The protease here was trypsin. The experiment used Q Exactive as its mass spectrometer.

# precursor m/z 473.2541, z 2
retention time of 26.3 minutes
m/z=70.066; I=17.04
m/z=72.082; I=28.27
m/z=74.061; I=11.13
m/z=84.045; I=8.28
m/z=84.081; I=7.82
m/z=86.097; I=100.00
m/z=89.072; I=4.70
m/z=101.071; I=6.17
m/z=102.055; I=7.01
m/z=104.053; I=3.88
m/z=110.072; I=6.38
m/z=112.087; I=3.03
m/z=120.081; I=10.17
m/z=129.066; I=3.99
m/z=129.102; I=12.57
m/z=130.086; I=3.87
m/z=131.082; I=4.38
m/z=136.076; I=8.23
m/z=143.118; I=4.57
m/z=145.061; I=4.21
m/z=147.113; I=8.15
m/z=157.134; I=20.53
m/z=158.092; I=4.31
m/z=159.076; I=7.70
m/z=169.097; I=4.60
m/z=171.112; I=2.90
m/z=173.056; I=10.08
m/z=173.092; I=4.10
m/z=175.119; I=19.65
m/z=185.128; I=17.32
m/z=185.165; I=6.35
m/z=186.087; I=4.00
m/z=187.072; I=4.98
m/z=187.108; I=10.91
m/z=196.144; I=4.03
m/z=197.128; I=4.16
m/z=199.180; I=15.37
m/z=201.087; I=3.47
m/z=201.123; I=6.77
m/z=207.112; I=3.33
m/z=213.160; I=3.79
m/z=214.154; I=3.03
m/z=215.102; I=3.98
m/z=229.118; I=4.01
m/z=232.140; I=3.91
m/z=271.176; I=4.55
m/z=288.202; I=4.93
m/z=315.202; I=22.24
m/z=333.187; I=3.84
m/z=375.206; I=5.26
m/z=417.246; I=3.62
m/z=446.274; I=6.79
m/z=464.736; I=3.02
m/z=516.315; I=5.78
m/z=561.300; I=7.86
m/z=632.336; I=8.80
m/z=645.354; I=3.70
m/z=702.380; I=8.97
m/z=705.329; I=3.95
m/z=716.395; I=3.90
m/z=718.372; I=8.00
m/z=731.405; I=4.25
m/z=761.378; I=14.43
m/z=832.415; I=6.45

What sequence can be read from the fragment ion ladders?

The neutral mass calculated from the precursor m/z 473.2541 and charge 2+ is 944.494 Da.

y series, read from the C-terminus, starting from water plus a proton (19.018):
y1 175.119: +156.101 = R
y2 232.140: +57.021 = G
y3 333.187: +101.047 = T
y4 446.274: +113.087 = L/I
y5 561.300: +115.026 = D
y6 632.336: +71.036 = A
y7 761.378: +129.042 = E
y8 832.415: +71.037 = A
Last y -> MH+ (whole peptide): 113.09 = L/I

LAEADLTGR is the matched peptide, and its calculated mass is 944.493 Da. Note that the steps do not separate L from I.

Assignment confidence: 0.99
What each peak is:
imm(T)	74.061
imm(E-H2O)	84.045
imm(L/I)	86.097
imm(E)	102.055
imm(R-NH3)	112.087
a2+	157.134
y1-NH3+	158.092
y1+	175.119
b2+	185.128
y2+	232.140
y3+	333.187
y4+	446.274
precursor-NH3++	464.736
y5+	561.300
y6+	632.336
y7+	761.378
y8+	832.415